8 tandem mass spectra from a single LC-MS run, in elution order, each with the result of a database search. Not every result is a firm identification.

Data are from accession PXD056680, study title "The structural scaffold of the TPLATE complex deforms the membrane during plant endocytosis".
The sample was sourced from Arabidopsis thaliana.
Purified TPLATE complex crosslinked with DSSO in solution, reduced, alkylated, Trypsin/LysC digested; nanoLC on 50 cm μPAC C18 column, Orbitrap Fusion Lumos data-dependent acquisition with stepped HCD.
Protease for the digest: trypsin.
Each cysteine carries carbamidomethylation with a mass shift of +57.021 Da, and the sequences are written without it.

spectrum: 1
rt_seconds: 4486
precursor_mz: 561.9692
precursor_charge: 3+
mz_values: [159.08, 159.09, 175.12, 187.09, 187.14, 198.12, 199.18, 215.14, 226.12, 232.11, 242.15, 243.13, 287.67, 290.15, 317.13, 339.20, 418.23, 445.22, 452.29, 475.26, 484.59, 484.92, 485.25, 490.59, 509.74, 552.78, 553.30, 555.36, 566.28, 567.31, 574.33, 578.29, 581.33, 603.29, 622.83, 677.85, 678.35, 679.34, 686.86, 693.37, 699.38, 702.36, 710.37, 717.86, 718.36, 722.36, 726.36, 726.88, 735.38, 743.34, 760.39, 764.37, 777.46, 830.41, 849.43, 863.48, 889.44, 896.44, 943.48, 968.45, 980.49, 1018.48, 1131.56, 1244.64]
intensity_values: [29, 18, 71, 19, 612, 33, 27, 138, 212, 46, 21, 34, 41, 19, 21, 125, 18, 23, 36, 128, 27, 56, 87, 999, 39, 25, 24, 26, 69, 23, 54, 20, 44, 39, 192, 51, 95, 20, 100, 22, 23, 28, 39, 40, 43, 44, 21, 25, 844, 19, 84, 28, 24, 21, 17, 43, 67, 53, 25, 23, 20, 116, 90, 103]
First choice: TIPQLLEEGEVGKDR
Assignment confidence: confident, 99%
Close rivals: none
PTMs: none | Order not fixed by the main ion series: T1-I2, G9-E10
Assignments: y13+++ at 490.59 | y13++ at 735.38 | a2 at 187.14 | PQ internal at 226.12 | y11++ at 622.83 | b2 at 215.14 | y4 at 475.26 | IPQ internal at 339.20 | y9 at 1018.48 | y11 at 1244.64 | y12++ at 686.86 | y12-NH3++ at 678.35 | y10 at 1131.56 | y7 at 760.39 | y1 at 175.12 | y10++ at 566.28 | y8 at 889.44 | y5 at 574.33 | y12-H2O++ at 677.85 | PQLLE internal at 581.33 | y5++ at 287.67 | y9++ at 509.74 | PQLLEE internal at 710.37 | IPQL internal at 452.29 | LE internal at 243.13 | PQ-CO internal at 198.12 | y8++ at 445.22 | QL internal at 242.15 | y2 at 290.15 | y3 at 418.23

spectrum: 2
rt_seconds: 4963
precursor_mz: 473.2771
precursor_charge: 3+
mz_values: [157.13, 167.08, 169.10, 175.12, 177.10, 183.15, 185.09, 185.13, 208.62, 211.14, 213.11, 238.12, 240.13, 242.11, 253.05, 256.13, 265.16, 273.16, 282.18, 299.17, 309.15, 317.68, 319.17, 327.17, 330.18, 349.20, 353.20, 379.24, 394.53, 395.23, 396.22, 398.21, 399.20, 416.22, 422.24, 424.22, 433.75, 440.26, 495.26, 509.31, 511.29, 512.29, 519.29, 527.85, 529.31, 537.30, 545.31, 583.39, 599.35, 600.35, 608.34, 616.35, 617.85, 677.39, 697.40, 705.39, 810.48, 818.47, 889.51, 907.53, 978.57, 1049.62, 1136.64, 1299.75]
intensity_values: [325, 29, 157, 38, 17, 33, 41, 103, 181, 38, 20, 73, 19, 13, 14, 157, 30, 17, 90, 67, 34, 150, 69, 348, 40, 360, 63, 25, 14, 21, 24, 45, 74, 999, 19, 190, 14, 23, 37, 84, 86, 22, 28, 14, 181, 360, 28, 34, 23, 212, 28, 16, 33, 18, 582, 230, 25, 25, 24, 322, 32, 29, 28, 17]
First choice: AIPSAAPLPALPGSR
Assignment confidence: confident, 99%
Close rivals: none
PTMs: none | Order not fixed by the main ion series: A1-I2, G13-S14
Assignments: y4 at 416.22 | y7 at 697.40 | PSAAPL internal at 537.30 | y7++ at 349.20 | PSAA internal at 327.17 | a2 at 157.13 | y9 at 907.53 | y6 at 600.35 | PSAAP internal at 424.22 | y5 at 529.31 | y4++ at 208.62 | PSA internal at 256.13 | AP internal at 169.10 | b2 at 185.13 | b3 at 282.18 | b6 at 511.29 | y4-NH3 at 399.20 | PSA-H2O internal at 238.12 | y3 at 319.17 | PS internal at 185.09 | IP internal at 211.14 | y1 at 175.12 | IP-CO internal at 183.15 | y10 at 978.57 | y5++ at 265.16 | y11 at 1049.62 | PS-H2O internal at 167.08 | y12 at 1136.64 | b7 at 608.34 | y8 at 810.48 | APLP internal at 379.24 | b9 at 818.47 | b10 at 889.51 | y5-NH3 at 512.29 | b5-H2O at 422.24 | AAP internal at 240.13

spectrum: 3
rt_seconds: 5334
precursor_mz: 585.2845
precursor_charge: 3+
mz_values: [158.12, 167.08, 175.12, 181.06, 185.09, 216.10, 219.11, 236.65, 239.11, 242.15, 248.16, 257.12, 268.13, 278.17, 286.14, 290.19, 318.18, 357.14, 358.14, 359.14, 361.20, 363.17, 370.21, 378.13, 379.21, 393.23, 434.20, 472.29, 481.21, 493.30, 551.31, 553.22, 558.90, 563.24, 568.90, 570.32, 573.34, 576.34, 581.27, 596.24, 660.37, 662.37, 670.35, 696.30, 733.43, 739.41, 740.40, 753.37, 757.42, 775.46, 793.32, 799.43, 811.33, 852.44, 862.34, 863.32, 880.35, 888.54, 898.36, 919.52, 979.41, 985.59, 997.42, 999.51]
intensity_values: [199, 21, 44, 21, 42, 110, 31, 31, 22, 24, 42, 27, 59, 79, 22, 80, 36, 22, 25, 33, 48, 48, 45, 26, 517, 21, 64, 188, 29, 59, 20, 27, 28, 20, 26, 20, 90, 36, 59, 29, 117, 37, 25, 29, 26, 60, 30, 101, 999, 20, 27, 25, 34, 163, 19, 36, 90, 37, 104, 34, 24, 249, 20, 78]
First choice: SQFAFDDSVPSTPLSR
Assignment confidence: confident, 99%
Close rivals: none
PTMs: none | Order not fixed by the main ion series: S1-Q2, P13-S15
Assignments: y7 at 757.42 | y7++ at 379.21 | y4 at 472.29 | y6 at 660.37 | b2 at 216.10 | b8 at 898.36 | b8-H2O at 880.35 | y5 at 573.34 | y5-H2O++ at 278.17 | b4 at 434.20 | y7-H2O at 739.41 | b5 at 581.27 | PST-H2O internal at 268.13 | b3 at 363.17 | y7-H2O++ at 370.21 | y1 at 175.12 | PS internal at 185.09 | b7 at 811.33 | y4++ at 236.65 | FA internal at 219.11 | y7-NH3 at 740.40 | FAFD internal at 481.21 | b6 at 696.30 | b7-H2O at 793.32 | FDD internal at 378.13 | b9-H2O at 979.41 | PST internal at 286.14 | PS-H2O internal at 167.08 | b9 at 997.42

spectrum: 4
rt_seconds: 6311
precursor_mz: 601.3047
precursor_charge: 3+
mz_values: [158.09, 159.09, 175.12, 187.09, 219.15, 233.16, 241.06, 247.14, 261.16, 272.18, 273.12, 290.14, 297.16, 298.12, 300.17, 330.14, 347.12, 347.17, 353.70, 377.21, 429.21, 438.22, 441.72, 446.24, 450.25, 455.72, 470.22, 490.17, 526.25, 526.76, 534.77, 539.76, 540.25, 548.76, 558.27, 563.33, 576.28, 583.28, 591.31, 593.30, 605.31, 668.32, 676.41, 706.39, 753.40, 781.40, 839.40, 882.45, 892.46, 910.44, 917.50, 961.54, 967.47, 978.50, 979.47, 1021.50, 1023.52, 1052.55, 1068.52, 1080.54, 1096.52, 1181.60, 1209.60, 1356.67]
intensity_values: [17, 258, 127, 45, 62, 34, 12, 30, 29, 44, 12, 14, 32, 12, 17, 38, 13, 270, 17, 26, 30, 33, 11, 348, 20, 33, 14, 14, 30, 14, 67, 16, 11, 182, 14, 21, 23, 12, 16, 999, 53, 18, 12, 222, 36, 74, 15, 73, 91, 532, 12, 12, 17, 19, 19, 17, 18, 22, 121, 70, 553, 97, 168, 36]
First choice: FGLFQLDTNFIAMER
Assignment confidence: tentative, 60%
Close rivals: none
Assignments: b5 at 593.30 | y9 at 1096.52 | b6 at 706.39 | y9++ at 548.76 | y10 at 1209.60 | y1 at 175.12 | y10++ at 605.31 | b2-H2O at 187.09 | LF-CO internal at 233.16 | LF internal at 261.16 | b5-NH3 at 576.28 | y1-NH3 at 158.09 | b3-H2O at 300.17 | y9-H2O++ at 539.76 | y9-NH3++ at 540.25

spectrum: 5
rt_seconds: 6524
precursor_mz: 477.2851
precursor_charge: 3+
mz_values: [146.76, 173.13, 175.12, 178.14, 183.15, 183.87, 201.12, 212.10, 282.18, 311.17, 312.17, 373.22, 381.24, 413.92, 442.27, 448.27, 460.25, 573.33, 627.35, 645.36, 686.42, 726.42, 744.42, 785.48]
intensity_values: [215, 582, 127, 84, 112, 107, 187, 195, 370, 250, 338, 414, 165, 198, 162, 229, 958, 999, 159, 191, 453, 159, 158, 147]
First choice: TVYPLAVILSPTR
Assignment confidence: confident, 99%
Close rivals: none
PTMs: none | Order not fixed by the main ion series: T1-V2, Y3-A6, P11-T12
Assignments: y5 at 573.33 | y4 at 460.25 | a2 at 173.13 | y6 at 686.42 | y3 at 373.22 | PLA internal at 282.18 | b6 at 645.36 | b2 at 201.12 | b6-H2O at 627.35 | b7-H2O at 726.42 | b7 at 744.42 | y7 at 785.48 | y1 at 175.12

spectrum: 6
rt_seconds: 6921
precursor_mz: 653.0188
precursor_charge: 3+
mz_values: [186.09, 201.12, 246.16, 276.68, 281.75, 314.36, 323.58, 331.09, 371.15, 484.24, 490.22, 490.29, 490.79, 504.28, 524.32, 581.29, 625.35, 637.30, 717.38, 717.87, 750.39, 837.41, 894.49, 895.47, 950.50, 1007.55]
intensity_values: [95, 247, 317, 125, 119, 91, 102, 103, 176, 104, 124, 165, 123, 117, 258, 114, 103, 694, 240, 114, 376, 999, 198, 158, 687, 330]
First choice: GQKPLPGTDIISLFEDAR
Assignment confidence: fairly confident, 90%
Close rivals: none
PTMs: none | Order not fixed by the main ion series: G1-Q2, K3-L5, P6-D9, E15-D16, A17-R18
Assignments: y7 at 837.41 | y5 at 637.30 | y8 at 950.50 | y6 at 750.39 | b10 at 1007.55 | y2 at 246.16 | b5 at 524.32 | IS internal at 201.12 | y13++ at 717.38 | b9 at 894.49 | y4 at 490.22 | b10++ at 504.28 | y10-NH3++ at 581.29 | PGTDI internal at 484.24 | b2 at 186.09

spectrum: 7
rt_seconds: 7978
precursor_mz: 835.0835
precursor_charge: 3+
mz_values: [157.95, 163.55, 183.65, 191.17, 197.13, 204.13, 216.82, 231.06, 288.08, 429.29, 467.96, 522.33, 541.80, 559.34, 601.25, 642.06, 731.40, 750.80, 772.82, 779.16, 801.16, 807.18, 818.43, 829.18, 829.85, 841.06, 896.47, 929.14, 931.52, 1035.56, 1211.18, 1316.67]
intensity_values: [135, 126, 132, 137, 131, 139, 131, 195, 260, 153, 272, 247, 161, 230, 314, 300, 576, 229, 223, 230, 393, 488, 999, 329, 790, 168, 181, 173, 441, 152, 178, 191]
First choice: DDGLAEICSLLEQQISPSSVVDK
Assignment confidence: fairly confident, 90%
Close rivals: none
PTMs: only the fixed ones | Order not fixed by the main ion series: L4-E6, I7-L11, E12-Q14, P17-K23
Assignments: y8 at 818.43 | y7 at 731.40 | y9 at 931.52 | b6 at 601.25 | b3 at 288.08 | b2 at 231.06 | y12 at 1316.67

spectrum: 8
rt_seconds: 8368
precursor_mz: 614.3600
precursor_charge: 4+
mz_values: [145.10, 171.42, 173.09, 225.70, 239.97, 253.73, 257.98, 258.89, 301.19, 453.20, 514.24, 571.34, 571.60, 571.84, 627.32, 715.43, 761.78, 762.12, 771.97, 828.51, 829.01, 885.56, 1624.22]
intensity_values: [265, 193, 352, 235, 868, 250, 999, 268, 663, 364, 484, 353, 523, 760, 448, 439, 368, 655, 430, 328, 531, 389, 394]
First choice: ATPDMAVILLEIARIFATKVPGK
Assignment confidence: tentative, 60%
Close rivals: none
Assignments: y3 at 301.19 | y15++ isotope at 829.01 | PDMAV internal at 514.24 | PDMAVI internal at 627.32 | y13++ at 715.43 | y14++ at 771.97 | y21++++ at 571.34 | b2 at 173.09 | y15++ at 828.51 | a2 at 145.10